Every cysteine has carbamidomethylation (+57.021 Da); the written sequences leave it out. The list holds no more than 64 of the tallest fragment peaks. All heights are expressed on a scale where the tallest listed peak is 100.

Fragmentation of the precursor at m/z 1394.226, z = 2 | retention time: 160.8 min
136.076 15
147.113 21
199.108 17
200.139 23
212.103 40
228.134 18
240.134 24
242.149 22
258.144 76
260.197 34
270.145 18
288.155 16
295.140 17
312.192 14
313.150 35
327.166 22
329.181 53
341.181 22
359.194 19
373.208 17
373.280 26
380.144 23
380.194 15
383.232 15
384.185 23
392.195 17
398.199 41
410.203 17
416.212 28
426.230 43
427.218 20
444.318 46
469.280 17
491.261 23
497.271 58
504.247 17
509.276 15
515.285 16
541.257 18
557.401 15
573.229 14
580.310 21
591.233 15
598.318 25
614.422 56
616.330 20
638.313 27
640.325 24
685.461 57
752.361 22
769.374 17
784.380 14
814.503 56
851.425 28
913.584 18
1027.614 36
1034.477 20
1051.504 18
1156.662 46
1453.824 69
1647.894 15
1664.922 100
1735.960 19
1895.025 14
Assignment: SGIASVTYDGTAPNPTVENVEAGLALLK
Probability: 0.99
Elemental formula: C122H199N31O43
Calculated monoisotopic mass: 2786.4338 Da
Intensity explained: 75%
Bonds covered: 18 of 27
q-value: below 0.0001
Protein: Probable alcohol dehydrogenase (PMI0657, B4ESZ6)
Protein positions: 58-85
Protein's organism: Proteus mirabilis
Measured neutral mass: 2786.437 Da
Order not shown by the fragments: S1-I3, Y8-T11, P13-N14, P15-V17, N19-V20
Peak annotations: 147.113 y1 | 260.197 y2 | 373.280 y3 | 444.318 y4 | 557.401 y5 | 614.422 y6 | 685.461 y7 | 814.503 y8 | 1027.614 y10 | 1156.662 y11 | 1453.824 y14 | 1664.922 y16 | 1735.960 y17 | 258.144 b3 | 329.181 b4 | 416.212 b5 | 515.285 b6 | 616.330 b7 | 1647.894 y16-NH3 | 240.134 b3-H2O | 398.199 b5-H2O | 497.271 b6-H2O | 598.318 b7-H2O | 1034.477 b11-H2O | 199.108 internal-PT | 212.103 internal-PN | 242.149 internal-GIA | 270.145 internal-TAP | 288.155 internal-SVT | 295.140 internal-NPT-H2O | 313.150 internal-NPT | 327.166 internal-GTAP | 359.194 internal-ASVT | 380.144 internal-TYD | 380.194 internal-APNP | 384.185 internal-TAPN | 410.203 internal-PNPT | 427.218 internal-PTVE | 638.313 internal-PNPTVE | 640.325 internal-PTVENV | 136.076 Y immonium

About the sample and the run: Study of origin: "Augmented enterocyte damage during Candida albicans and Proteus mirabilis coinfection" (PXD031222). The study's record names Candida albicans and Proteus mirabilis HI4320. Experimental condition: strain: HI4320; medium: KBM cell culture medium; treatment: none (unconditioned medium); time: 5 h. The proteins underwent trypsin digestion. The mass spectrometer was Q Exactive HF.